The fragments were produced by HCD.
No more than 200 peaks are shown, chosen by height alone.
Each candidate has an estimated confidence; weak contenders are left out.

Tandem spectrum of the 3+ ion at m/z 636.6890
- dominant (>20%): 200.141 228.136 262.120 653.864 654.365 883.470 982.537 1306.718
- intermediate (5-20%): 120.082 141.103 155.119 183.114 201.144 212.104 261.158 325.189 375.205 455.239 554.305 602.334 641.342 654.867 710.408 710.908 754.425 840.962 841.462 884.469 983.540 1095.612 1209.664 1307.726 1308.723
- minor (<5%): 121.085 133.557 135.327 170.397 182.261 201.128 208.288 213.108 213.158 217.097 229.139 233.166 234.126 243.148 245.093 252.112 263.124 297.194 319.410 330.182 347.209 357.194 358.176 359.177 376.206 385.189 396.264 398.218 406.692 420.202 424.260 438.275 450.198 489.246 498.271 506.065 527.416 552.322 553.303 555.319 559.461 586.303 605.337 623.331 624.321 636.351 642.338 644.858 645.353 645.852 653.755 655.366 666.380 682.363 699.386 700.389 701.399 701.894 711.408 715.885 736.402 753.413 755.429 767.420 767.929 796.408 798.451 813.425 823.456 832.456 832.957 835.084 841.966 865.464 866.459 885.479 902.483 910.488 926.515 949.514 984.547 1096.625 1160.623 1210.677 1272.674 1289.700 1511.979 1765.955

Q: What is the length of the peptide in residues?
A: It has 17 residues.

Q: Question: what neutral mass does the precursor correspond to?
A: 1907.045 Da [(m/z − 1.00728) × 3].

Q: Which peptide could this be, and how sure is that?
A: NIFNLPNIVELSVGHNK
ID confidence: almost certain

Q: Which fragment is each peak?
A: immonium F (120.082); immonium F M+1 (121.085); a(2) (200.141); a(2) M+1 (201.144); PN internal (212.104); PN internal M+1 (213.108); b(2) (228.136); b(2) M+1 (229.139); FN-CO internal (234.126); y(2)-H2O (243.148); HN internal (252.112); y(2) (261.158); FN internal (262.120); FN internal M+1 (263.124); NLP internal (325.189); a(3) (347.209); b(3)-H2O (357.194); b(3)-NH3 (358.176); b(3) (375.205); b(3) M+1 (376.206); y(3) (398.218); PNIV internal (424.260); LPNI internal (438.275); y(4) (455.239); b(4) (489.246); PNIVE internal (553.303); y(5) (554.305); b(5) (602.334); y(11)++ (605.337); y(6)-H2O (623.331); y(6) (641.342); y(12)-H2O++ (644.858); y(12)-NH3++ (645.353); y(12)-NH3++ M+1 (645.852); y(12)++ (653.864); y(12)++ M+1 (654.365); y(12)++ M+2 (654.867); y(12)++ M+3 (655.366); b(6)-NH3 (682.363); b(6) (699.386); b(6) M+1 (700.389); y(13)-NH3++ (701.894); y(13)++ (710.408); y(13)++ M+1 (710.908); y(13)++ M+2 (711.408); y(7) (754.425); y(7) M+1 (755.429); y(14)++ (767.420); b(7)-NH3 (796.408); b(7) (813.425); y(15)-NH3++ (832.456); y(15)-NH3++ M+1 (832.957); y(15)++ (840.962); y(15)++ M+1 (841.462); y(15)++ M+2 (841.966); y(8)-H2O (865.464); y(8) (883.470); y(8) M+1 (884.469); y(8) M+2 (885.479); b(8) (926.515); y(9) (982.537); y(9) M+1 (983.540); y(9) M+2 (984.547); y(10) (1095.612); y(10) M+1 (1096.625); y(11) (1209.664); y(11) M+1 (1210.677); y(12)-NH3 (1289.700); y(12) (1306.718); y(12) M+1 (1307.726); y(12) M+2 (1308.723)

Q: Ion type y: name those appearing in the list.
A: y2, y3, y4, y5, y6, y7, y8, y9, y10, y11, y12, y13, y14 and y15.

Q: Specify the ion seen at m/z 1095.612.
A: m/z 1095.612 is due to y(10), that is, the last 10 residues (IVELSVGHNK), charge 1+.

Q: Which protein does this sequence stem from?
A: Osteomodulin (OMD, Q99983), residues 275 to 291.

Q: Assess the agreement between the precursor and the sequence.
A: +9.8 ppm, based on a calculated m/z of 636.6828.